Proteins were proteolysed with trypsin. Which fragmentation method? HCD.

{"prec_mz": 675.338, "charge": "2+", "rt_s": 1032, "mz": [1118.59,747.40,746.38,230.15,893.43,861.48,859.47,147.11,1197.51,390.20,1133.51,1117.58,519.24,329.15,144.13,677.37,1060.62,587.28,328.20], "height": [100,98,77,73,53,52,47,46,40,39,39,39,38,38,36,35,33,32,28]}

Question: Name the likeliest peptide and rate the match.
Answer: KAQEFQVENEK
P(correct): 99%

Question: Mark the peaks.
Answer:
y1: 147.11
b3: 328.20
int AQE: 329.15
y3: 390.20
y4: 519.24
b5-NH3: 587.28
y6: 746.38
y7: 893.43
y9-NH3: 1133.51

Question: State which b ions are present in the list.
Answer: b3.

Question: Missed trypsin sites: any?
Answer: Missed sites: 1, after K1.

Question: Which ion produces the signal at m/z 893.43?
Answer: It is y7 at m/z 893.43: the last 7 residues (FQVENEK), charge 1+.

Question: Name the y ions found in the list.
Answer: y1, y3, y4, y6 and y7.